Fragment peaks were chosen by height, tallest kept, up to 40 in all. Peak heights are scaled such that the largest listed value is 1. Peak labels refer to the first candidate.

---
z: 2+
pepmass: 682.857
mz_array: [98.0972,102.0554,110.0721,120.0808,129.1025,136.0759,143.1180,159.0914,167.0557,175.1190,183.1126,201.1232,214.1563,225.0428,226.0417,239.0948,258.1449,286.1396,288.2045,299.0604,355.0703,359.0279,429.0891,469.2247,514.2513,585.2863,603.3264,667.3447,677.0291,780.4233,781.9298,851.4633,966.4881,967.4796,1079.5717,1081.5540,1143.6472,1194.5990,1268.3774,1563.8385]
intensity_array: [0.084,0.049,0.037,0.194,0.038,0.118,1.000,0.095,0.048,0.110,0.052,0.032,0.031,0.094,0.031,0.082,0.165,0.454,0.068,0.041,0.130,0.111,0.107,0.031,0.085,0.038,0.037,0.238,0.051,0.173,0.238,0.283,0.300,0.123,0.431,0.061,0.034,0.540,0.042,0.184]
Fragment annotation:
102.06	imm. E
136.08	imm. Y
143.12	a1
175.12	y1
183.11	internal LS-18
201.12	internal LS
258.14	a2
286.14	b2
288.20	y2
514.25	b4
585.29	b5
667.34	y5
780.42	y6
851.46	y7
966.49	y8
1079.57	y9
1194.60	y10
Plausible peptides:
  [Carbamidomethyl]-IDLDALSYELR | 70%
  ID[Carbamidomethyl]LDALSYELR | 5%
  none of these | 25%

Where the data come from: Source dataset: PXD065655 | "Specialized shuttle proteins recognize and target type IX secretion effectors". Source species: Flavobacterium johnsoniae. The peptides result from digestion with trypsin. Mass spectrometer: Q Exactive Plus. The peak lists were processed by MaxQuant, which moves fragments of known charge to their 1+ m/z.